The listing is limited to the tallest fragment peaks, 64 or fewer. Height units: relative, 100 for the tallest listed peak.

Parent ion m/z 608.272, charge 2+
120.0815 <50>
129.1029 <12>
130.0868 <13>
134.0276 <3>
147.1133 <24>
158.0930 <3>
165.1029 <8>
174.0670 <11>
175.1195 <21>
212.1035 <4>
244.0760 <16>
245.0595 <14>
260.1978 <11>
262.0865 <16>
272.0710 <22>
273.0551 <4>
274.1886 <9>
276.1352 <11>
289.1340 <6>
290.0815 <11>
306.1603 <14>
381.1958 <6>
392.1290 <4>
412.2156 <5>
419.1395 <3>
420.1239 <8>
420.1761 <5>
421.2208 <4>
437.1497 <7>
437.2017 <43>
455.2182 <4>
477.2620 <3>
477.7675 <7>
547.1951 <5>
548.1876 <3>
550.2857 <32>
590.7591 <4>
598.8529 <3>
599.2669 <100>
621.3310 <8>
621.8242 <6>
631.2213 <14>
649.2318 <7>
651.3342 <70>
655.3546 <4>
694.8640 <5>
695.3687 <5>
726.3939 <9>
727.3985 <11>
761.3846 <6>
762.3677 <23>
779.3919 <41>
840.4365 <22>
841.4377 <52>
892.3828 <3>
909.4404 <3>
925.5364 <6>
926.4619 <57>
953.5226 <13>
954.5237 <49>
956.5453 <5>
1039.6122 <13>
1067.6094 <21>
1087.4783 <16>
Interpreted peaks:
* 175.12 = y1
* 306.16 = y2
* 437.20 = y3
* 550.29 = y4
* 651.33 = y5
* 779.39 = y6
* 926.46 = y7
* 290.08 = b2
* 437.15 = b3
* 158.09 = y1-17
* 289.13 = y2-17
* 420.18 = y3-17
* 761.38 = y6-18
* 762.37 = y6-17
* 381.20 = y6-18^2
* 909.44 = y7-17
* 455.22 = y7-17^2
* 272.07 = b2-18
* 273.06 = b2-17
* 419.14 = b3-18
* 420.12 = b3-17
* 547.20 = b4-18
* 548.19 = b4-17
* 649.23 = b5-17
* 262.09 = a2
* 599.27 = p-18^2
* 276.14 = internal FQ
* 120.08 = imm F
Leading candidate: Q[Deamidated]C[Carbamidomethyl]FQTIMMR
Certainty: near certain
Mods: deamidation on Q1 and carbamidomethylation on C2; Molecular formula: C50H82N14O15S3; From protein: cGMP-dependent protein kinase 1 (PRKG1, Q13976); Location: 195-203; Protein's organism: Homo sapiens; Observed mass: 1214.529 Da

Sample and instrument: Sampled organism(s): Homo sapiens. The peptides result from digestion with trypsin. MS/MS fragmentation: HCD.